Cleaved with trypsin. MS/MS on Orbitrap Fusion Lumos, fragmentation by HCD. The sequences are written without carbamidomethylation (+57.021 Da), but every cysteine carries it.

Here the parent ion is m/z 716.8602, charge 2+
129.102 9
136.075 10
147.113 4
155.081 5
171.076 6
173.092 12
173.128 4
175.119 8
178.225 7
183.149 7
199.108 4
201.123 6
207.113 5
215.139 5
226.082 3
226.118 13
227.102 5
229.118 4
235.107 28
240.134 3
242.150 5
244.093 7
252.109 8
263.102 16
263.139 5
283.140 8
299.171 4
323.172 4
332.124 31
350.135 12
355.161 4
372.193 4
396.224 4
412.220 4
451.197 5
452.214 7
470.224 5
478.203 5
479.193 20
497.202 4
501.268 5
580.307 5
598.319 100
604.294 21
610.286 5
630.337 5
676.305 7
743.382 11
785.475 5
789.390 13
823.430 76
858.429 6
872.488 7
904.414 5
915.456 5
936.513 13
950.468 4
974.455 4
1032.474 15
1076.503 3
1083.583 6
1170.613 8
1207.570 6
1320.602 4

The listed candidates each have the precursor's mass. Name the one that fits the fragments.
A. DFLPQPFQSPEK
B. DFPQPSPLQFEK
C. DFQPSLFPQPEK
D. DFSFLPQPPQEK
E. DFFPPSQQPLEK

Result: D, DFSFLPQPPQEK. b and y ions matched in the spectrum: 3 for A, 3 for B, 5 for C, 12 for D and 3 for E.

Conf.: very strong, 99%
Peak assignments:
- y_1-H2O, 129.102
- y_1, 147.113
- internal PQ, 226.118
- a_2, 235.107
- b_2, 263.102
- internal PQP, 323.172
- b_3-H2O, 332.124
- b_3, 350.135
- internal PQE, 355.161
- y_7 2+, 412.220
- internal PPQE, 452.214
- b_4-H2O, 479.193
- b_4, 497.202
- y_4, 501.268
- y_5-H2O, 580.307
- y_5, 598.319
- b_5, 610.286
- y_7, 823.430
- y_8, 936.513
- y_9, 1083.583
- y_10, 1170.613